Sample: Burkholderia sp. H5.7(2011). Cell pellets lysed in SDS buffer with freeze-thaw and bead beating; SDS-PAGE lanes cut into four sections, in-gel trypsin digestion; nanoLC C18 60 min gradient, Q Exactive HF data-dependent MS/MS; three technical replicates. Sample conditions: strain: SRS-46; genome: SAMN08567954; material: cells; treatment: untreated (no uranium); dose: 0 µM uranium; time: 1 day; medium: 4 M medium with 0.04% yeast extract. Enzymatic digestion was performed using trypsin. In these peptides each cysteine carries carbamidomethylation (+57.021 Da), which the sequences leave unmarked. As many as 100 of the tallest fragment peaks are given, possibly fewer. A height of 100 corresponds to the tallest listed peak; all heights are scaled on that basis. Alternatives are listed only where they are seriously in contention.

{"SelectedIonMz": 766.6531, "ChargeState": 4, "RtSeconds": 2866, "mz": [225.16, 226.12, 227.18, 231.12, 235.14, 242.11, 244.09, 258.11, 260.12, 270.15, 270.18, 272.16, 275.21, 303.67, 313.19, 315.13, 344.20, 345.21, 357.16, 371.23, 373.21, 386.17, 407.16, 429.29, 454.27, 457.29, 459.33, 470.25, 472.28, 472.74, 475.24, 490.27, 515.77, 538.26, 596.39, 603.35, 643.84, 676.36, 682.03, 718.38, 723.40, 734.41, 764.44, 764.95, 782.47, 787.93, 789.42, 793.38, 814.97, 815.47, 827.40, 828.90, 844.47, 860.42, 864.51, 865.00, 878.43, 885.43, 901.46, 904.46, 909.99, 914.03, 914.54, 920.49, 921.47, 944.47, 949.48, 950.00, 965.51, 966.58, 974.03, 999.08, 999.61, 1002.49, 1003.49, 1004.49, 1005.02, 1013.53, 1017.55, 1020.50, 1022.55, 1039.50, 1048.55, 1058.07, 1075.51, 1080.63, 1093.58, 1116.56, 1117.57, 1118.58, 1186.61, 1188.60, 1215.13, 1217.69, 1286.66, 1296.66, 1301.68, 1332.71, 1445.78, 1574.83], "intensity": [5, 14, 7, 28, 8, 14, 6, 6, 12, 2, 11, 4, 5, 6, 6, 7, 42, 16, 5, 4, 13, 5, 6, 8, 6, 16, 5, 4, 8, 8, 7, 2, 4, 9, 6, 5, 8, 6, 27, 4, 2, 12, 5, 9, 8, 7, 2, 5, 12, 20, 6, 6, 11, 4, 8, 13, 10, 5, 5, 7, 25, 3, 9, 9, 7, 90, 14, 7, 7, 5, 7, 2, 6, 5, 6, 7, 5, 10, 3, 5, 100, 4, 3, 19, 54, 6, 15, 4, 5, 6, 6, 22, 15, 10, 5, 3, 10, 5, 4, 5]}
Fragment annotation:
242.11,b3-H2O
244.09,GGE internal
258.11,GEA internal
260.12,b3
270.18,GIV internal
275.21,y2
315.13,GGEA internal
345.21,a4
357.16,PQM internal
371.23,TGIV internal
373.21,b4
407.16,YGGE internal
454.27,b5-H2O
459.33,y4
470.25,PQMI internal
472.28,b5
596.39,y5
682.03,y17^3+
723.40,y12^2+
782.47,y6
787.93,y13^2+
844.47,y14^2+
860.42,b9-H2O
878.43,b9
901.46,y15-NH3^2+
909.99,y15^2+
921.47,a10
949.48,b10
965.51,y16-NH3^2+
966.58,y8
974.03,y16^2+
1002.49,b11-H2O
1003.49,b11-H2O M+1
1004.49,b11-H2O M+2
1013.53,y17-H2O^2+
1020.50,b11
1022.55,y17^2+
1058.07,y18^2+
1080.63,y9
1093.58,y19^2+
1117.57,b12
1118.58,b12 M+1
1186.61,y21^2+
1215.13,y22^2+
1217.69,y10
1296.66,y23^2+
1332.71,y11
1445.78,y12
1574.83,y13
Best match: TTGIVYGGEAAPQMIELDHNALWHALKK
How sure: 0.99
Next best: nothing close
Modified residues: none | Chemical formula: C138H215N37O40S | Bond coverage: 21 of 27 | Protein: Large ribosomal subunit protein bL25 (rplY, A0AB74CY01) | Location: 25-52 | Precursor neutral mass: 3062.583 Da